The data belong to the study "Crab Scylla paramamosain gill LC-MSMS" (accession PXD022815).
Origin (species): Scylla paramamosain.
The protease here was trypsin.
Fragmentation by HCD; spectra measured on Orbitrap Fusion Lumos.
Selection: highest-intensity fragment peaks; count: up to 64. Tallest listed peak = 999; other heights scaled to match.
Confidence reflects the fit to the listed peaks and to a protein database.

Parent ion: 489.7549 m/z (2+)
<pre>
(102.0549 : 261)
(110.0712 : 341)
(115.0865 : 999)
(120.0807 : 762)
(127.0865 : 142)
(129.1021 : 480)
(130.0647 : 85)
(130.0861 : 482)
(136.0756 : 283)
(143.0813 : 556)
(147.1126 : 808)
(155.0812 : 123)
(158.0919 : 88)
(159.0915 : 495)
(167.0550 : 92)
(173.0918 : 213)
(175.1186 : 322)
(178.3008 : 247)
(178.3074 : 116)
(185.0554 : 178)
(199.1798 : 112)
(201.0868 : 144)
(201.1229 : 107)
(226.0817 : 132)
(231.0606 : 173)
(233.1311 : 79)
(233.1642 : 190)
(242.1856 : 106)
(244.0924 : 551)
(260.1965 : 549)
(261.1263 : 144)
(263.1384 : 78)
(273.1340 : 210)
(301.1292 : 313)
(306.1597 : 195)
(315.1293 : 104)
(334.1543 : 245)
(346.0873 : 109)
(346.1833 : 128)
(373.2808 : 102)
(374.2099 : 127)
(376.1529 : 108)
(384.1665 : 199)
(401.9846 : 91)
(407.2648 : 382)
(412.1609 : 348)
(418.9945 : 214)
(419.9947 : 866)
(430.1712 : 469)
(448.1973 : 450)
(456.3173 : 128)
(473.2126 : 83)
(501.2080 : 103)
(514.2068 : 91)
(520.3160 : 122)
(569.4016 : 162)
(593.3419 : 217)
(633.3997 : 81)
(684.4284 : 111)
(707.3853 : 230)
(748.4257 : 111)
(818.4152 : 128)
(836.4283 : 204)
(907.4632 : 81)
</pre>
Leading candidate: AAENWFIK (99%)
Modified residues: none
Monoisotopic mass: 977.4971 Da
Explained intensity: 52%
Bond coverage: 7 of 7
Protein's organism: Scylla paramamosain
Precursor neutral mass: 977.495 Da
Residues the ladder does not order: none
Fragment assignments: 102.0549 E immonium, 115.0865 a2, 120.0807 F immonium, 129.1021 y1-H2O, 130.0861 y1-NH3, 143.0813 b2, 147.1126 y1, 159.0915 W immonium, 242.1856 y2-H2O, 260.1965 y2, 315.1293 internal AEN, 407.2648 y3, 412.1609 internal ENW-H2O, 430.1712 internal ENW, 448.1973 internal NWF, 501.2080 internal AENW, 593.3419 y4, 707.3853 y5, 818.4152 y6-H2O, 836.4283 y6, 907.4632 y7